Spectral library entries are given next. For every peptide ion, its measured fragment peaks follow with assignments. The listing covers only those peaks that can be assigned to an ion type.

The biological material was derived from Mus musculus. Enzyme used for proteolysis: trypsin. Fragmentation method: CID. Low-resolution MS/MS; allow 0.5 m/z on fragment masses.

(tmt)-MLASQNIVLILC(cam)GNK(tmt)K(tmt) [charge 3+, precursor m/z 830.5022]
361.14|23.9 <b1>
376.28|33.7 <y1>
474.24|23.9 <b2>
532.86|32.0 <y5 2+>
543.90|83.3 <b8 2+>
545.23|50.5 <b3>
702.55|60.2 <y8 2+>
751.84|34.6 <y9 2+>
760.32|23.8 <b5>
865.54|30.8 <y11 2+>
874.31|59.2 <b6>
875.31|33.1 <b6 13C>
904.46|61.4 <y4>
905.58|28.8 <y4 13C>
987.35|34.5 <b7>
1008.95|100.0 <y14 2+>
1057.56|34.7 <b15 2+>
1064.46|86.2 <y5>
1086.42|30.5 <b8>
1159.55|26.7 <y6-H2O>
1177.48|64.9 <y6>
1199.59|25.6 <b9>
1290.61|26.2 <y7>
ID confidence: 99%

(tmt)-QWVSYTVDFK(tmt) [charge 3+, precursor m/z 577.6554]
376.14|30.5 <y1>
377.14|6.0 <y1 13C>
419.85|4.1 <y5 2+>
438.20|3.6 <b5-H2O 2+>
497.77|21.4 <b6 2+>
505.12|2.2 <y2-H2O>
523.20|22.2 <y2>
524.22|3.4 <y2 13C>
538.28|100.0 <b7-H2O 2+>
544.58|2.7 <y7 2+>
547.30|50.1 <b7 2+>
571.61|20.9 <parent-H2O 3+>
595.80|2.3 <b8-H2O 2+>
604.79|18.8 <b8 2+>
620.21|5.0 <y3-H2O>
638.13|53.7 <y3>
639.07|9.6 <y3 13C>
643.16|5.7 <b3>
678.29|36.7 <b9 2+>
730.22|2.2 <b4>
737.22|4.2 <y4>
893.17|6.5 <b5>
ID confidence: 99%

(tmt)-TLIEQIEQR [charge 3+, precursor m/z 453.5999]
175.03|16.5 <y1>
273.17|13.7 <y4 2+>
303.07|8.8 <y2>
337.17|21.7 <y5 2+>
343.79|47.8 <b4 2+>
401.78|14.8 <y6 2+>
407.61|40.3 <b5 2+>
432.19|100.0 <y3>
433.08|23.5 <y3 13C>
447.52|48.4 <parent-H2O 3+>
464.16|56.8 <b6 2+>
545.09|37.5 <y4>
546.21|6.2 <y4 13C>
557.08|33.1 <b3>
558.04|11.5 <b3 13C>
673.25|17.3 <y5>
ID confidence: 99%

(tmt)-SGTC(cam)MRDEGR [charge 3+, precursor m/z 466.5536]
175.19|6.2 <y1>
232.27|31.8 <y2>
343.26|3.1 <y3-H2O>
361.28|32.6 <y3>
362.34|3.4 <y3 13C>
382.34|3.3 <y6 2+>
457.21|16.3 <b3-H2O>
458.19|23.2 <y4-H2O>
459.24|1.7 <y4-H2O 13C>
460.71|21.6 <parent-H2O 3+>
475.29|5.2 <b3>
476.33|11.4 <y4>
519.34|78.8 <b7 2+>
541.31|2.9 <y9 2+>
583.95|100.0 <b8 2+>
612.48|27.1 <b9 2+>
615.30|8.9 <y5-NH3>
635.25|11.3 <b4>
636.26|2.1 <b4 13C>
ID confidence: 99%

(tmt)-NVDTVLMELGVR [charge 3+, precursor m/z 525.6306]
175.00|5.8 <y1>
274.09|16.9 <y2>
331.20|47.0 <y3>
352.87|9.0 <y6 2+>
379.86|16.1 <b5 2+>
409.41|19.8 <y7 2+>
436.44|55.2 <b6 2+>
444.17|14.0 <y4>
445.23|2.8 <y4 13C>
501.63|22.2 <b7 2+>
519.68|13.8 <parent-H2O 3+>
566.52|44.3 <y10 2+ or b8 2+>
573.12|17.9 <y5>
574.20|6.0 <y5 13C>
623.03|100.0 <b9 2+>
651.61|51.7 <b10 2+>
659.08|3.4 <b4>
701.02|30.0 <b11 2+>
704.13|23.2 <y6>
758.27|15.4 <b5>
759.23|6.0 <b5 13C>
817.27|7.8 <y7>
818.25|4.9 <y7 13C>
871.32|9.9 <b6>
872.27|4.2 <b6 13C>
ID confidence: 99%